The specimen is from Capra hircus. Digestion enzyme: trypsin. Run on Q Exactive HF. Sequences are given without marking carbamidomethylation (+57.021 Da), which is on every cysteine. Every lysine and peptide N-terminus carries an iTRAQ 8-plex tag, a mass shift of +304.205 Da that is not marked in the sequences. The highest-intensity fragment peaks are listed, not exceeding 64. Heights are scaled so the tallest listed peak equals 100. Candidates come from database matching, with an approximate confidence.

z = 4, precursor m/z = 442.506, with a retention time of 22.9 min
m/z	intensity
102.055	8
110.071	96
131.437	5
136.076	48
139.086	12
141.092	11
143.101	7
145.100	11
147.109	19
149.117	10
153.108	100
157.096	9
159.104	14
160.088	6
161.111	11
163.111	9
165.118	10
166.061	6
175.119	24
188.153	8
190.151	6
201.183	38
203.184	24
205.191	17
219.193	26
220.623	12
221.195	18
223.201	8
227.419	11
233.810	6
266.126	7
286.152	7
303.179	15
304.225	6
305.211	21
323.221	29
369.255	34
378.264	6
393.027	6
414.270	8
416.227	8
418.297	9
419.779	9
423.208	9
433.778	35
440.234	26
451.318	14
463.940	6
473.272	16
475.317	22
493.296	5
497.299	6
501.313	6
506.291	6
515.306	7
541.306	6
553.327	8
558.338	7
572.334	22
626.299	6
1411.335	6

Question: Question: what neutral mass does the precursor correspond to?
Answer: A neutral mass of 1765.995 Da follows from (m/z − 1.00728) × 4.

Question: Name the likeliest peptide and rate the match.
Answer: KEYNALHQR
ID confidence: firm

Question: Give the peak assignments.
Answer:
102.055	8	immonium E
110.071	96	immonium H
131.437	5	unassigned
136.076	48	immonium Y
139.086	12	unassigned
141.092	11	unassigned
143.101	7	unassigned
145.100	11	unassigned
147.109	19	unassigned
149.117	10	unassigned
153.108	100	unassigned
157.096	9	unassigned
159.104	14	unassigned
160.088	6	unassigned
161.111	11	unassigned
163.111	9	unassigned
165.118	10	unassigned
166.061	6	unassigned
175.119	24	y(1)
188.153	8	unassigned
190.151	6	unassigned
201.183	38	unassigned
203.184	24	unassigned
205.191	17	unassigned
219.193	26	unassigned
220.623	12	y(3)++
221.195	18	unassigned
223.201	8	unassigned
227.419	11	unassigned
233.810	6	unassigned
266.126	7	unassigned
286.152	7	y(2)-NH3
303.179	15	y(2)
304.225	6	unassigned
305.211	21	cleaved tag
323.221	29	unassigned
369.255	34	b(1)++
378.264	6	unassigned
393.027	6	unassigned
414.270	8	unassigned
416.227	8	unassigned
418.297	9	unassigned
419.779	9	unassigned
423.208	9	y(3)-NH3
433.778	35	b(2)++
440.234	26	y(3)
451.318	14	unassigned
463.940	6	unassigned
473.272	16	unassigned
475.317	22	unassigned
493.296	5	unassigned
497.299	6	unassigned
501.313	6	unassigned
506.291	6	unassigned
515.306	7	b(3)++
541.306	6	unassigned
553.327	8	y(4)
558.338	7	unassigned
572.334	22	b(4)++
626.299	6	unassigned
1411.335	6	unassigned

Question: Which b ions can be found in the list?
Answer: b1, b2, b3 and b4.

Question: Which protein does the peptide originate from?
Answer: C-Jun-amino-terminal kinase-interacting protein 4 (SPAG9, A0A452FSH2), residues 154 to 162; it is shared, with other genes numbering 6.

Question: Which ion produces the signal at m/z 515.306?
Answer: The ion b(3)++ accounts for m/z 515.306: the first 3 residues (KEY), charge 2+.